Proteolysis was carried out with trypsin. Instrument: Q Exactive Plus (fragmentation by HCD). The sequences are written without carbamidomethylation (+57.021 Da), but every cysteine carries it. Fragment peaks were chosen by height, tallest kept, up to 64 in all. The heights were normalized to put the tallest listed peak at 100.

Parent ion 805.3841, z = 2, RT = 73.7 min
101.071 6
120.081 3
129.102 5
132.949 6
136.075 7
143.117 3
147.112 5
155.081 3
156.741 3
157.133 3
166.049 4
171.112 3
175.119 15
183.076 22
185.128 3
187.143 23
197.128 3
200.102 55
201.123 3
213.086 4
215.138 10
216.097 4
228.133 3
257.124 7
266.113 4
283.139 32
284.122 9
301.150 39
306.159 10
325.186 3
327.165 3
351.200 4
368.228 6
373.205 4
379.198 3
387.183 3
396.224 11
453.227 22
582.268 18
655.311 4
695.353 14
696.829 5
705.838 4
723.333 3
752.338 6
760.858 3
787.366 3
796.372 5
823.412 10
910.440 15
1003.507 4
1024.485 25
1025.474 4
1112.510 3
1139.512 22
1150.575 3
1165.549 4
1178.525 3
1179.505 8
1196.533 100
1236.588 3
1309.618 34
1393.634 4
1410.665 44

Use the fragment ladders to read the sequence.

For the precursor at m/z 805.3841 in charge state 2+, the neutral mass is 1608.754 Da.

y series | from C-terminus | start H2O + H+ (19.018):
y1 175.119: +156.101 = R
y2 306.159: +131.040 = M
y3 453.227: +147.068 = F
y4 582.268: +129.041 = E
y5 695.353: +113.085 = L/I
y6 823.412: +128.059 = Q
y7 910.440: +87.028 = S
y8 1024.485: +114.045 = N
y9 1139.512: +115.027 = D
y10 1196.533: +57.021 = G
y11 1309.618: +113.085 = L/I
y12 1410.665: +101.047 = T
MH+ - last y ion: 199.10 = possibly A + Q

With a proton (1.007) as the starting point, the b ladder from the N-terminus reads:
b2 200.102: +199.095 = possibly A + Q
b3 301.150: +101.048 = T

Sequence with mass gaps: (199.095 Da)TLGDNSQLEFMR. Read L as L or I.

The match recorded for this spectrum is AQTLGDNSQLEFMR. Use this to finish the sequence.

199.095: AQ, 199.096 by calculation
Whole peptide: calculated 1608.757 Da, measured 1608.754.

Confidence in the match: 99%
Fragment ions:
  101.071 imm Q
  120.081 imm F
  143.117 internal LG-CO
  171.112 internal LG
  175.119 y(1)+
  183.076 b(2)-NH3+
  187.143 internal TL-CO
  197.128 internal TL-H2O
  200.102 b(2)+
  215.138 internal TL
  216.097 internal SQ
  283.139 b(3)-H2O+
  284.122 b(3)-NH3+
  301.150 b(3)+
  306.159 y(2)+
  387.183 internal TLGD
  396.224 b(4)-H2O+
  453.227 y(3)+
  582.268 y(4)+
  655.311 y(11)++
  695.353 y(5)+
  696.829 y(12)-H2O++
  705.838 y(12)++
  760.858 y(13)-H2O++
  796.372 precursor-H2O++
  823.412 y(6)+
  910.440 y(7)+
  1024.485 y(8)+
  1139.512 y(9)+
  1178.525 y(10)-H2O+
  1179.505 y(10)-NH3+
  1196.533 y(10)+
  1309.618 y(11)+
  1393.634 y(12)-NH3+
  1410.665 y(12)+